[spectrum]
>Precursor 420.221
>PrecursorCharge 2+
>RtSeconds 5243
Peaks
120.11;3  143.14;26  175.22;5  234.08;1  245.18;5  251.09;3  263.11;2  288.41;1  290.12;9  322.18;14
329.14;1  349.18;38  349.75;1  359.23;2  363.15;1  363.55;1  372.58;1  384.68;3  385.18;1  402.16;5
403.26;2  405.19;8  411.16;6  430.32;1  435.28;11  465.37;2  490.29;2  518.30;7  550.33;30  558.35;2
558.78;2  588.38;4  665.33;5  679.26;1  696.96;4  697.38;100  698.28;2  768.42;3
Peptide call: AAFDLFR - 0.99
PTMs: none; Molecular formula: C40H58N10O10; Monoisotopic mass: 838.4337 Da; Matched intensity: 85%; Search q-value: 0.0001; Organism: Prymnesium parvum
Fragment ions: Imm-F (120.11), b2 (143.14), y1 (175.22), b3 (290.12), y2 (322.18), y5(2+) (349.18), y6(2+) (384.68), b4 (405.19), precursor-H2O(2+) (411.16), y3 (435.28), b5 (518.30), y4 (550.33), b6 (665.33), y5 (697.38), y5 isotope (698.28), y6 (768.42)

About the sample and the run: Species of origin: Prymnesium parvum. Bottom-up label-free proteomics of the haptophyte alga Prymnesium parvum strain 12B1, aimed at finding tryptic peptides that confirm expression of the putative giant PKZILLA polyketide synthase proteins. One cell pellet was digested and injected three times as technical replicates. Experimental condition: strain: 12B1; material: lyophilized cell pellet; extract: tryptic peptides (urea/SDS lysate). Proteolysis: trypsin. Instrument and fragmentation method: Orbitrap Fusion, CID. Fragment m/z values are accurate only to about 0.5.